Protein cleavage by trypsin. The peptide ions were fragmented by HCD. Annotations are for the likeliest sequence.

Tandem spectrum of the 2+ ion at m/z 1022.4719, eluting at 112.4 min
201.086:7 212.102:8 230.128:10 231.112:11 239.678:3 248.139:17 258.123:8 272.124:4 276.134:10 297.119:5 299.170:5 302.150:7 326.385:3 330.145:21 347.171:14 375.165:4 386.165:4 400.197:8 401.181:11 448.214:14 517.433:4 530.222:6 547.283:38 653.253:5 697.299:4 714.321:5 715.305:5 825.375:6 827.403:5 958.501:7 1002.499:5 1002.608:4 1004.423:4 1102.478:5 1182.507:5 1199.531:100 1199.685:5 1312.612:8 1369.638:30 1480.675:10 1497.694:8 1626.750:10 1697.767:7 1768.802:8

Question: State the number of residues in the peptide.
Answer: Length: 18 residues.

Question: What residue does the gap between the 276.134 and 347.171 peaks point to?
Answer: With a residue mass of 71.037, alanine (A) matches the gap of 71.037.

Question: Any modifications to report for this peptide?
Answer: No, none to report.

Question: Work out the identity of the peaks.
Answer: {"448.214": "y4", "547.283": "y5 +V", "825.375": "y7 +YD", "1102.478": "y9 +NY", "1199.531": "y10 +P", "1312.612": "y11 +L", "1369.638": "y12 +G", "1626.750": "y14 +EQ", "1697.767": "y15 +A", "1768.802": "y16 +A", "276.134": "b2 +QF", "347.171": "b3 +A", "1182.507": "y10-NH3", "1480.675": "y13-NH3", "258.123": "b2-H2O", "330.145": "b3-NH3", "400.197": "b4-H2O", "401.181": "b4-NH3", "530.222": "b5-NH3", "714.321": "b7-H2O", "715.305": "b7-NH3", "827.403": "b8-H2O", "248.139": "a2", "201.086": "internal AE", "212.102": "internal PN", "272.124": "internal AAE", "299.170": "internal QGL", "375.165": "internal PNY", "386.165": "internal AEQG", "653.253": "internal PNYYD"}

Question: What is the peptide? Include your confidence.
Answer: QFAAEQGLPNYYDVGTDR
Certainty: secure, 99%

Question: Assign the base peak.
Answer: m/z 1199.531 represents y10, namely the last 10 residues (PNYYDVGTDR), charge 1+.

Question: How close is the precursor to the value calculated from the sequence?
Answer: The calculated m/z comes out at 1022.4740, for an error of -2.0 ppm.